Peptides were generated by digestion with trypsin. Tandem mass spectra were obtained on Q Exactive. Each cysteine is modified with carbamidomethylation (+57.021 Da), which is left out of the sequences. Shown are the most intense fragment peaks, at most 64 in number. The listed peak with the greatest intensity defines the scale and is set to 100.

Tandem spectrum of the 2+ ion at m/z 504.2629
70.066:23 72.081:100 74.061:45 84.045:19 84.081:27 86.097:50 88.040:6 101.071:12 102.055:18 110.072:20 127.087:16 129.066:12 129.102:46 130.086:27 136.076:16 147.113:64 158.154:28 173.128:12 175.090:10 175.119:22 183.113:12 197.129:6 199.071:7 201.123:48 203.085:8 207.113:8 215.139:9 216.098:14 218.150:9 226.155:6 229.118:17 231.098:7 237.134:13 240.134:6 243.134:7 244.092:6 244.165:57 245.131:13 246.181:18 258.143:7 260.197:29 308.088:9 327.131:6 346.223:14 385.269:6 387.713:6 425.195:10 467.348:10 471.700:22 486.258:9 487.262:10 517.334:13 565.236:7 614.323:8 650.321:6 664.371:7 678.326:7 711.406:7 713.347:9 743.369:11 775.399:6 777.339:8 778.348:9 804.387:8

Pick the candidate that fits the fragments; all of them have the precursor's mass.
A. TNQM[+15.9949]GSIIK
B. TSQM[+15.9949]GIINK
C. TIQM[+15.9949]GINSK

Choose A, TNQM[+15.9949]GSIIK. Matched b and y ions: 5 for A, 2 for B and 2 for C.

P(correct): 99%
Fragment assignments: 74.061 a1; 84.045 imm. Q-NH3; 84.081 imm. K-NH3; 86.097 imm. L/I; 101.071 imm. Q; 129.102 y1-H2O; 130.086 y1-NH3; 147.113 y1; 199.071 b2-NH3; 216.098 b2; 240.134 int(GSI-H2O); 258.143 int(GSI); 260.197 y2; 327.131 b3-NH3; 387.713 y7-H2O 2+; 517.334 y5; 664.371 y6; 775.399 y7-NH3